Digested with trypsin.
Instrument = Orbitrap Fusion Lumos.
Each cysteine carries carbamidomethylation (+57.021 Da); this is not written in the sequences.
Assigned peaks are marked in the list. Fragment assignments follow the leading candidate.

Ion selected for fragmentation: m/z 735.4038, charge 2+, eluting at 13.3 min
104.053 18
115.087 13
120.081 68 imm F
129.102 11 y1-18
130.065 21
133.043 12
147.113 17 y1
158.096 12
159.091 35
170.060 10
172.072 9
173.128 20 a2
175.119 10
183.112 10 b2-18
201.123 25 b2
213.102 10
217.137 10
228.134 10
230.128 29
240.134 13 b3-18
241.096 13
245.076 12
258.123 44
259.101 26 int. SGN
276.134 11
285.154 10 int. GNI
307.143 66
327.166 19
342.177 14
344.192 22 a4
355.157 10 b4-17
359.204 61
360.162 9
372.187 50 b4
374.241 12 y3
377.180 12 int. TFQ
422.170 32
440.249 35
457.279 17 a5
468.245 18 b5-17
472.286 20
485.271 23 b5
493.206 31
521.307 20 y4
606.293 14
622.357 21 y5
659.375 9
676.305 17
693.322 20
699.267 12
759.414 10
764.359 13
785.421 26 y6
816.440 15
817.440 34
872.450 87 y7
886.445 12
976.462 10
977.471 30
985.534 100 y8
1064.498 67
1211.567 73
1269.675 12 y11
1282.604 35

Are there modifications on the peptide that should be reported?
Negative.

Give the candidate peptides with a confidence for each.
#1 LSGNILSYTFQVK - 99%

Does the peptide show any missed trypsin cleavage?
No, none.

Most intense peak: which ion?
mz=985.534; ion=y8; description=the last 8 residues (LSYTFQVK), charge 1+

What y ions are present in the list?
y1, y3, y4, y5, y6, y7, y8 and y11.